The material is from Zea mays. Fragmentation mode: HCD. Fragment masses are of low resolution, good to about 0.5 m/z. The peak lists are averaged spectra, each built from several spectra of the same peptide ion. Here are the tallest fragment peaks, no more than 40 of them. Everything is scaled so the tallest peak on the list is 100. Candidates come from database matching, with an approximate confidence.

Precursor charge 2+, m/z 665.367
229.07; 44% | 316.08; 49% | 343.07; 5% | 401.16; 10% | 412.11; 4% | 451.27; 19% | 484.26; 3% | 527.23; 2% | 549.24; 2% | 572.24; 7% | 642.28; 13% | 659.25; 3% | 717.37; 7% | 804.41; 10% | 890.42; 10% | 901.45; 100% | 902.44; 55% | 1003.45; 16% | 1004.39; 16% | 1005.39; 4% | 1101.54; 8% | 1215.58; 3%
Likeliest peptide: IDSIPSASLDAIK
Estimated probability: 90%
Chemical formula: C58H100N14O21
Organism: Zea mays
Residues whose order the peaks leave open: I1-D2, A7-K13
Assigned peaks:
229.07  b2
316.08  b3
401.16  a4
412.11  b4-NH3
451.27  y9(2+)
717.37  y7
804.41  y8
901.45  y9
902.44  y9 13C
1101.54  y11